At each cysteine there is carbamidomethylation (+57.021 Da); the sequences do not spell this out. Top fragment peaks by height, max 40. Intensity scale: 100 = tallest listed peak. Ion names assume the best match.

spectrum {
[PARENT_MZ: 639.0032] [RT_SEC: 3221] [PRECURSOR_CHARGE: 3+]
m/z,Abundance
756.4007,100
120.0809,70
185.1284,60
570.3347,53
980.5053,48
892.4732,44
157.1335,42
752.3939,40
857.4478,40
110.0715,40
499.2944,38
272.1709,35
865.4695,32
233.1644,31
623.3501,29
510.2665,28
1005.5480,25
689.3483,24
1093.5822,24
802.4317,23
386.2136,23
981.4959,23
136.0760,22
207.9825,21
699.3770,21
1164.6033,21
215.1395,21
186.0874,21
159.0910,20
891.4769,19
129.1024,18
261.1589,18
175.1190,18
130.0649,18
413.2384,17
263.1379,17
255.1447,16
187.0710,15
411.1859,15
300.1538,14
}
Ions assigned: y1 175.1190, y2 272.1709, y3 386.2136, y4 499.2944, y5 570.3347, y6 699.3770, y7 756.4007, y8 857.4478, b6 689.3483, b7 802.4317, y2-NH3 255.1447, F immonium 120.0809
First choice: FPTETLIANATGEALNPR
ID confidence: 99%
Alternative assignments: none in contention
Modifications: none | Calculated monoisotopic mass: 1913.9847 Da | Bonds covered: 10 of 17 | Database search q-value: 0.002 | Measured neutral mass: 1913.988 Da | Order not fixed by the main ion series: F1-L6, A8-A10

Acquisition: Digestion protease: trypsin. The instrument in this experiment was Q Exactive; ions were fragmented by HCD.